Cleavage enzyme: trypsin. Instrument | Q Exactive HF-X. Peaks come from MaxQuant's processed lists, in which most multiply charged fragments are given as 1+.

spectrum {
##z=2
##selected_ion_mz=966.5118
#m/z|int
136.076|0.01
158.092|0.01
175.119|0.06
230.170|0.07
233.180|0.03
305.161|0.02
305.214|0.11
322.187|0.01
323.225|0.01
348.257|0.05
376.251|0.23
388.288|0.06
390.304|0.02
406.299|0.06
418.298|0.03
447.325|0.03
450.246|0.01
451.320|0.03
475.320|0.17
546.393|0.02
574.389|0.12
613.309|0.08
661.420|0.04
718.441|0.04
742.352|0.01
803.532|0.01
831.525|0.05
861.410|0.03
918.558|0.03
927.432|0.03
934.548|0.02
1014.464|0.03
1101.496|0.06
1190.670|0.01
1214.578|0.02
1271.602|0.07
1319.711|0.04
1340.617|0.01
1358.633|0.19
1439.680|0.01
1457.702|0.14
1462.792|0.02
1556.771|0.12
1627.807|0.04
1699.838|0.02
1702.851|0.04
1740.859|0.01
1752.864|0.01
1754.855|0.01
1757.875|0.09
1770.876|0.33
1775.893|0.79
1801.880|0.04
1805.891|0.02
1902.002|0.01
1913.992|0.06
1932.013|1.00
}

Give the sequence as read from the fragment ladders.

A precursor at m/z 966.5118 with charge 2+ means a neutral mass of 1931.009 Da.

y series | from C-terminus | start H2O + H+ (19.018):
y1 175.119: +156.101 = R
y2 322.187: +147.068 = F
y3 450.246: +128.059 = Q
y4 613.309: +163.063 = Y
y5 742.352: +129.043 = E
y7 927.432: +185.080 = a gap (could be A + N, or G + Q, in either order)
y8 1014.464: +87.032 = S
y9 1101.496: +87.032 = S
y10 1214.578: +113.082 = L/I
y11 1271.602: +57.024 = G
y12 1358.633: +87.031 = S
y13 1457.702: +99.069 = V
y14 1556.771: +99.069 = V
From the last y ion up to MH+: 375.25 = A with the terminal +304.21

b series from the N-terminal end, starting value H+ (1.007):
b1 376.251: +375.244 = A with the terminal +304.21
b2 475.320: +99.069 = V
b3 574.389: +99.069 = V
b4 661.420: +87.031 = S
b5 718.441: +57.021 = G
b6 831.525: +113.084 = L/I
b7 918.558: +87.033 = S
b ion 1190.670: +272.112 = an unassigned stretch
b ion 1319.711: +129.041 = E

Together the steps give (+304.21)-AVVSGLSS{185.080}EYQFR, with each open stretch written as its mass. I and L are not distinguished.

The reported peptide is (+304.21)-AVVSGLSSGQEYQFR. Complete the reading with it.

Gap 185.080 -> GQ (185.080)
Its calculated mass is 1931.007 Da, and the precursor gives 1931.009.

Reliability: 0.99
Identified fragments:
y1: 175.119
y2: 322.187
y3: 450.246
y4: 613.309
y5: 742.352
y7: 927.432
y8: 1014.464
y9: 1101.496
y10: 1214.578
y11: 1271.602
y12: 1358.633
y13: 1457.702
y14: 1556.771
b1: 376.251
b2: 475.320
b3: 574.389
b4: 661.420
b5: 718.441
b6: 831.525
b7: 918.558
b10: 1190.670
b11: 1319.711
y1-17: 158.092
y2-17: 305.161
y12-18: 1340.617
y13-18: 1439.680
a1: 348.257
a2: 447.325
a3: 546.393
a6: 803.532
prec: 1932.013
Y immonium: 136.076
tag ion: 305.214